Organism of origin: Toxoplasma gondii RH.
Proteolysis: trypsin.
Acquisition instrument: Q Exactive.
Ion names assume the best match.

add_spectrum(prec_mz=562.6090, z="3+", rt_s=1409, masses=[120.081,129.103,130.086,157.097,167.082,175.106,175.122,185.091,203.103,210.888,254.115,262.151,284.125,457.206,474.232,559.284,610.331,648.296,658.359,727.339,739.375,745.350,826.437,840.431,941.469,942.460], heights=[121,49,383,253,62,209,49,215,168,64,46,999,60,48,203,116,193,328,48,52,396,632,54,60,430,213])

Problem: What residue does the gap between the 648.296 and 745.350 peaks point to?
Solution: The distance between the peaks is 97.054, which fits the residue mass of proline (P), 97.053.

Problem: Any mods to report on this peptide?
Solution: No, none to report.

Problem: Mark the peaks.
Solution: 262.151 y2 +SR | 474.232 y4 +PD | 648.296 y6 +SS | 745.350 y7 +P | 203.103 b2 +TT | 559.284 b5 +EAR | 658.359 b6 +V | 826.437 b8 +PA | 941.469 b9 +D | 457.206 y4-NH3 | 727.339 y7-H2O | 185.091 b2-H2O | 175.106 a2 | 284.125 int. PAD

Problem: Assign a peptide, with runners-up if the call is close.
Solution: TTEARVPADPSSPDSR 0.99

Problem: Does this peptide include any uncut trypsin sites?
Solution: 1 altogether: after R5.

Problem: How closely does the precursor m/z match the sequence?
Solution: theoretical_mz=562.6078; error=+2.1 ppm.